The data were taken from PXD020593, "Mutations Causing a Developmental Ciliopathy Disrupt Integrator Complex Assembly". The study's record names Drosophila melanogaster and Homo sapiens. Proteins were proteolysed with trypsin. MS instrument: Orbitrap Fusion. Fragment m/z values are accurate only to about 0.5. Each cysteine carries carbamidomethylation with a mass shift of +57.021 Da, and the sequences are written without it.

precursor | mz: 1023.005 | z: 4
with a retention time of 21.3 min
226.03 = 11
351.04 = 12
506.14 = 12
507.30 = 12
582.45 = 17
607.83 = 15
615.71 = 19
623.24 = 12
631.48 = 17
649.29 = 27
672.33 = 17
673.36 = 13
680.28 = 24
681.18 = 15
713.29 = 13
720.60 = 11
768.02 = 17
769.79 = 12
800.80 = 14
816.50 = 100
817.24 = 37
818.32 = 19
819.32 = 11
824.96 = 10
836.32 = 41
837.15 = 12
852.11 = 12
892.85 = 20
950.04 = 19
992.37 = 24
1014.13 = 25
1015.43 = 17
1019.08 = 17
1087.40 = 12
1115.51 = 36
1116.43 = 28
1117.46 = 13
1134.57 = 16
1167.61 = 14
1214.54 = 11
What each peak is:
* 816.50 = y16++
* 836.32 = y8
* 1115.51 = y22++
* 649.29 = b6
* 992.37 = y10
* 680.28 = y6
* 615.71 = b12++
* 672.33 = b13++
* 768.02 = y15++
* 852.11 = y17++
* 837.15 = y8 isotope
* 506.14 = y4
Call: HSPAQQPGGNQQLPPPPQQSSPQAPPPQGYGVGVSSPYAR
Match confidence: probable
Elemental formula: C179H270N54O57
Theoretical neutral mass: 4087.9889 Da
Intensity explained: 44%
Organism: Drosophila melanogaster
Observed mass: 4087.991 Da
Stretches of unproven order: H1-Q6, P7-Q12, P14-Q18, Q19-Q23, P26-Y30, G31-V32, G33-V34, P37-R40